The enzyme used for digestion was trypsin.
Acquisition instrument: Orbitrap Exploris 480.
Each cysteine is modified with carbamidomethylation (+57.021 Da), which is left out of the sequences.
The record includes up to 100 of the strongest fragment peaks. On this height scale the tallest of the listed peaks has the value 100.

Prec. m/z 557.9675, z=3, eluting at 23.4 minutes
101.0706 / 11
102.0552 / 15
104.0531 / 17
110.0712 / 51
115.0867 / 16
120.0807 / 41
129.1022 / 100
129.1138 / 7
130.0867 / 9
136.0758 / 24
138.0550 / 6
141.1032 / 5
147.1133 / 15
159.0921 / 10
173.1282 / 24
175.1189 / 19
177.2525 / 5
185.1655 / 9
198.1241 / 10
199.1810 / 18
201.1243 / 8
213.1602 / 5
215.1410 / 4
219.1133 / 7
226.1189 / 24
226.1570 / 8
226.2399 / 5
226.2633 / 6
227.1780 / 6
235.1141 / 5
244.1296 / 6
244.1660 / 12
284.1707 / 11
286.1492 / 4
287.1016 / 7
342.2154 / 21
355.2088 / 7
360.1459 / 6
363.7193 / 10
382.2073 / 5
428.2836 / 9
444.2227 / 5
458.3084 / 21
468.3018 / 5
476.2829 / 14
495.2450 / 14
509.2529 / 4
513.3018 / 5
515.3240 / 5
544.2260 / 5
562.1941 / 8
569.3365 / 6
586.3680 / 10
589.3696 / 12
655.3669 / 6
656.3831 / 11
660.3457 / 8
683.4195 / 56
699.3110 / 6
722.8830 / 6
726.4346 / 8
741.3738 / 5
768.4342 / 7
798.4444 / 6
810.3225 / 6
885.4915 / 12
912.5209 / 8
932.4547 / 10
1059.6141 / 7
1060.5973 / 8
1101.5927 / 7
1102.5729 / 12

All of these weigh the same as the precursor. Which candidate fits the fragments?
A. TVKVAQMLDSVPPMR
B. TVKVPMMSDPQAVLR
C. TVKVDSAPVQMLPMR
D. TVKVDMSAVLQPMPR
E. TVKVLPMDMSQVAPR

Which one? B, TVKVPMMSDPQAVLR.

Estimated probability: 0.99
Peak annotations:
683.4195,y6
173.1282,a2
458.3084,y4
342.2154,y6^2+
175.1189,y1
104.0531,imm M
495.2450,b9^2+
885.4915,y8
656.3831,b6
101.0706,imm Q
586.3680,y5
428.2836,b4
201.1243,b2
129.1138,imm R
798.4444,y7
569.3365,y5-NH3